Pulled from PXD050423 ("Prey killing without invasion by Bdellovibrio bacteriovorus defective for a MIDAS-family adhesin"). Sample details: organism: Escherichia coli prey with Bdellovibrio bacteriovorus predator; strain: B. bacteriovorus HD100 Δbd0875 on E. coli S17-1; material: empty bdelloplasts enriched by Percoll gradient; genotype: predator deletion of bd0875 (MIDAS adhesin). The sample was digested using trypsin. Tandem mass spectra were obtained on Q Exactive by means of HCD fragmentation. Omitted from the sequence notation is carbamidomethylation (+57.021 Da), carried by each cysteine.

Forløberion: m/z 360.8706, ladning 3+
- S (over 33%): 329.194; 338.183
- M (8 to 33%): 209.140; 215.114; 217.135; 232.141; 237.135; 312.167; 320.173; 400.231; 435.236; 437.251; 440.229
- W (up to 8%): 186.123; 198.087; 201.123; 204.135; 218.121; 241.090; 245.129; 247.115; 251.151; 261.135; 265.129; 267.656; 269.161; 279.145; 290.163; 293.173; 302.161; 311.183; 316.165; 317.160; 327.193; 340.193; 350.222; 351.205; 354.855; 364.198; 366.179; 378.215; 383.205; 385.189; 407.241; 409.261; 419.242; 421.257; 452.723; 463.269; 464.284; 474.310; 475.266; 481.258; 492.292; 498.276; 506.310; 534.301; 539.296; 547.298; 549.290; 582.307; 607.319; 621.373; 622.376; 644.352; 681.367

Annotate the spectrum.
y_2 232.141
y_3 329.194
y_4 400.231
y_5 547.298
y_6 644.352
b_2 201.123
b_3 338.183
b_4 437.251
b_5 534.301
b_5++ 267.656
b_6 681.367
y_2-NH3 215.114
y_3-H2O 311.183
y_3-NH3 312.167
y_4-NH3 383.205
b_3-H2O 320.173
b_4-H2O 419.242
a_5 506.310
internal-HV-CO 209.140
internal-PF-CO 217.135
internal-HV 237.135
internal-PF 245.129
internal-IH 251.151
internal-PFA 316.165
internal-HVPF 481.258

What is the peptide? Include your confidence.
SIHVPFAPGR
Match confidence: 99%

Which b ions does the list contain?
b2, b3, b4, b5 and b6.

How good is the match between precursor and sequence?
Since the calculated m/z is 360.8698, the error works out to +2.2 ppm.

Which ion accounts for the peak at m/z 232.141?
The peak at m/z 232.141 is the ion y_2, which here means the last 2 residues (GR), charge 1+.